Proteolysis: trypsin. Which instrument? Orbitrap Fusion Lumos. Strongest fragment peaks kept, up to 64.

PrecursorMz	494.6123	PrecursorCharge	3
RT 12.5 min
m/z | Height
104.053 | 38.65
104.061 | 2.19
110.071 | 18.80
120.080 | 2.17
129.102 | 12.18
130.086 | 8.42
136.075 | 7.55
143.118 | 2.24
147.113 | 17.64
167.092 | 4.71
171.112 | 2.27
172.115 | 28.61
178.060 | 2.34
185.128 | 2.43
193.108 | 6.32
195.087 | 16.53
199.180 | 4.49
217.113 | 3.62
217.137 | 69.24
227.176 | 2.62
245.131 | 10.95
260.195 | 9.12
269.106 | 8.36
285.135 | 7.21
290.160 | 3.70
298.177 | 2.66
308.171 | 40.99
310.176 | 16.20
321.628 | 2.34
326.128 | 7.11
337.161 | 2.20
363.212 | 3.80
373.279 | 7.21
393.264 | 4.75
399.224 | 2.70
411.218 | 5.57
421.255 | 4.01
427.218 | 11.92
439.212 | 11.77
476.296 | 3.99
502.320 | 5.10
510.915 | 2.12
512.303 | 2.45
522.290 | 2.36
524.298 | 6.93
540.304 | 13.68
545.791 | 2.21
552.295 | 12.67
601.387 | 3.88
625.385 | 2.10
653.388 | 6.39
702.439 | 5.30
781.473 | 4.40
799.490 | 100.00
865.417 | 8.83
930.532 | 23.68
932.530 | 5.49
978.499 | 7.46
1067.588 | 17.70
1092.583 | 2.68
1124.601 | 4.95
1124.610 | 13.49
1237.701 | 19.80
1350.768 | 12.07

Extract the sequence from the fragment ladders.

Precursor m/z = 494.6123, charge = 3+, neutral mass = 1480.815 Da.

Stepping through the y ions from the C-terminus, beginning from water plus a proton (19.018):
y1 147.113: +128.095 = K
y2 260.195: +113.082 = L/I
y3 373.279: +113.084 = L/I
y4 502.320: +129.041 = E
y5 601.387: +99.067 = V
y6 702.439: +101.052 = T
y7 799.490: +97.051 = P
y8 930.532: +131.042 = M
y9 1067.588: +137.056 = H
y10 1124.610: +57.022 = G
y11 1237.701: +113.091 = L/I
y12 1350.768: +113.067 = L/I
The whole peptide (MH+) lies 131.05 above the last y ion, matching M

For the b series, read from the N-terminus and start from a proton (1.007):
b2 245.131: +244.124 = possibly F + P, or L/I + M
b? 552.295: +307.164 = a stretch that the mass alone does not identify

The match is MLLGHMPTVELLK (calculated mass 1480.815 Da). Telling L from I takes more than these masses.

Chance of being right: 0.99
Peaks accounted for:
| m/z | ion |
|---|---|
| 147.113 | y(1)+ |
| 260.195 | y(2)+ |
| 373.279 | y(3)+ |
| 502.320 | y(4)+ |
| 601.387 | y(5)+ |
| 702.439 | y(6)+ |
| 799.490 | y(7)+ |
| 930.532 | y(8)+ |
| 1067.588 | y(9)+ |
| 1124.610 | y(10)+ |
| 1237.701 | y(11)+ |
| 1350.768 | y(12)+ |
| 245.131 | b(2)+ |
| 552.295 | b(5)+ |
| 129.102 | y(1)-H2O+ |
| 130.086 | y(1)-NH3+ |
| 781.473 | y(7)-H2O+ |
| 217.137 | a(2)+ |
| 524.298 | a(5)+ |
| 143.118 | int(LG-CO) |
| 167.092 | int(GH-CO) |
| 171.112 | int(LG) |
| 195.087 | int(GH) |
| 199.180 | int(LL-CO) |
| 227.176 | int(LL) |
| 269.106 | int(HM) |
| 298.177 | int(PTV) |
| 308.171 | int(LGH) |
| 326.128 | int(GHM) |
| 421.255 | int(LLGH) |
| 427.218 | int(PTVE) |
| 439.212 | int(LGHM) |
| 540.304 | int(PTVEL) |
| 653.388 | int(PTVELL) |
| 104.053 | imm(M) |
| 110.071 | imm(H) |